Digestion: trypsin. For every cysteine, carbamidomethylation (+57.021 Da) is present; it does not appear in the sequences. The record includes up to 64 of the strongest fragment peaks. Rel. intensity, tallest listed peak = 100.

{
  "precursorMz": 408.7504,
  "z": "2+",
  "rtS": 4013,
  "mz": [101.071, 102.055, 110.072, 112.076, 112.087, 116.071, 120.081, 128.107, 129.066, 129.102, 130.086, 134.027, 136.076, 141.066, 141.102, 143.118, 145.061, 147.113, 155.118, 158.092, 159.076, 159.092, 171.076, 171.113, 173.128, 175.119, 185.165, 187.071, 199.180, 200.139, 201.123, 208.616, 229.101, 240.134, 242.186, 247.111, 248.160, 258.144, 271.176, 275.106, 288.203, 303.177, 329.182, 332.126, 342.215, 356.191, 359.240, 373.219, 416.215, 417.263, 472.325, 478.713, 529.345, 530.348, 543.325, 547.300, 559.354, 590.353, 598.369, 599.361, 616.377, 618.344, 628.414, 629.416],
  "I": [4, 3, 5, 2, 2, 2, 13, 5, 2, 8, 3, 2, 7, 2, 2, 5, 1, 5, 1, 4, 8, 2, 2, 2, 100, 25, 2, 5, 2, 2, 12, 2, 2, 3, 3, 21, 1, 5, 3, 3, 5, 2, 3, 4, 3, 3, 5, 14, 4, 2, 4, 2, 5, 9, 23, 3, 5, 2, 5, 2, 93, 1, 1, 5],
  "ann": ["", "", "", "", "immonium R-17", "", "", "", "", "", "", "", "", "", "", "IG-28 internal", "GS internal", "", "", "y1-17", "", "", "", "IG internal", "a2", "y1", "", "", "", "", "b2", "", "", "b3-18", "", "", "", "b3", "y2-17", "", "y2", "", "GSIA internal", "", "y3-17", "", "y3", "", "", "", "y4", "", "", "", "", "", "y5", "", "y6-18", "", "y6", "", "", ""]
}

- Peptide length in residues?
  Its length is 8 residues.

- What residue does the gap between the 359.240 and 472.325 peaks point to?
  Gap: 113.085 | Match: leucine or isoleucine (L/I) | Residue mass: 113.084

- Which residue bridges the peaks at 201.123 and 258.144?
  Delta = 57.021; match: glycine (G) (residue mass 57.021).

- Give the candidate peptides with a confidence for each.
  1. SIGSIALR 0.99